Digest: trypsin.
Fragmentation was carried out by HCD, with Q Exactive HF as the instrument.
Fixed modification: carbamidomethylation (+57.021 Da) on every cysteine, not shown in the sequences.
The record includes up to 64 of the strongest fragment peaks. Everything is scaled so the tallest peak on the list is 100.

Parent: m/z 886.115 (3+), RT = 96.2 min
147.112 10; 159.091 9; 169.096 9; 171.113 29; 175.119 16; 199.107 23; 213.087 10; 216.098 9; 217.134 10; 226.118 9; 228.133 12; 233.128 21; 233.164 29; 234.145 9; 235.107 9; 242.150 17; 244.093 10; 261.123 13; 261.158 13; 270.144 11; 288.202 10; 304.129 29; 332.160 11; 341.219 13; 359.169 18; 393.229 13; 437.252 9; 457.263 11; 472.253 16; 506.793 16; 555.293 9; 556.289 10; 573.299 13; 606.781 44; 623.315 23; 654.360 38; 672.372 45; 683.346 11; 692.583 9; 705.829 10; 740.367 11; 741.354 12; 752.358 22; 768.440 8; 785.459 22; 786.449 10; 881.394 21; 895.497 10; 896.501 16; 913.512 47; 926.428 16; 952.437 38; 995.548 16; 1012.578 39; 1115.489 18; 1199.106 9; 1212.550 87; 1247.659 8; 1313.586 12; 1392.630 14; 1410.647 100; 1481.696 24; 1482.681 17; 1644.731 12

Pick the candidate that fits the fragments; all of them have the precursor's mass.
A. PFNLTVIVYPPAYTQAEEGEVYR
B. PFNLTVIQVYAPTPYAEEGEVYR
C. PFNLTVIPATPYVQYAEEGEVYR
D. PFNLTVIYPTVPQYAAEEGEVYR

B, i.e. PFNLTVIQVYAPTPYAEEGEVYR. The b and y ion matches total 11 for A, 22 for B, 12 for C and 11 for D.

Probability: 0.99
Explained peaks: y1 = 175.119, y3 = 437.252, y5 = 623.315, y6 = 752.358, y7 = 881.394, y8 = 952.437, y9 = 1115.489, y10 = 1212.550, y10^2+ = 606.781, y11 = 1313.586, y12 = 1410.647, y12^2+ = 705.829, y13 = 1481.696, y13^2+ = 741.354, y14 = 1644.731, b3 = 359.169, b4 = 472.253, b5 = 573.299, b6 = 672.372, b7 = 785.459, b8 = 913.512, b9 = 1012.578, y12-H2O = 1392.630, b5-H2O = 555.293, b6-H2O = 654.360, b7-NH3 = 768.440, b8-H2O = 895.497, b8-NH3 = 896.501, b9-NH3 = 995.548, a2 = 217.134, AP internal = 169.096, PT-CO internal = 171.113, PT internal = 199.107, NL internal = 228.133, PY-CO internal = 233.128, YA internal = 235.107, IQ internal = 242.150, PY internal = 261.123, APT internal = 270.144, YAP internal = 332.160, VIQ internal = 341.219